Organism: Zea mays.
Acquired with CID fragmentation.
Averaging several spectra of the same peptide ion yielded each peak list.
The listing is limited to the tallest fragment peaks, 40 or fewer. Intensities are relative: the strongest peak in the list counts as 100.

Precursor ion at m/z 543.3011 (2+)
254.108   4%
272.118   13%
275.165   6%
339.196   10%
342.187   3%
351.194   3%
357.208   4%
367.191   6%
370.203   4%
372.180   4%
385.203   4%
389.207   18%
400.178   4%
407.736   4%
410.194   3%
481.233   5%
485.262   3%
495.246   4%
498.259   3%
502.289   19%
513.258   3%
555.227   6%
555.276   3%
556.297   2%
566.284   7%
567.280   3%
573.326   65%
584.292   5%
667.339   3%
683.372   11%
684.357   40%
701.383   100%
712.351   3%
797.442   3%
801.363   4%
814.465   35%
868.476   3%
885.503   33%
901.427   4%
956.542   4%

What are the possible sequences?
EAAIQAINAGK 0.99

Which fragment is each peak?
* 275.165 = y3
* 389.207 = y4
* 502.289 = y5
* 573.326 = y6
* 701.383 = y7
* 351.194 = y7^2+
* 814.465 = y8
* 407.736 = y8^2+
* 885.503 = y9
* 956.542 = y10
* 272.118 = b3
* 385.203 = b4
* 513.258 = b5
* 584.292 = b6
* 372.180 = y4-NH3
* 485.262 = y5-NH3
* 556.297 = y6-NH3
* 684.357 = y7-NH3
* 797.442 = y8-NH3
* 868.476 = y9-NH3
* 254.108 = b3-H2O
* 367.191 = b4-H2O
* 495.246 = b5-H2O
* 566.284 = b6-H2O
* 357.208 = a4
* 370.203 = AINA internal
* 567.280 = b6-H2O isotope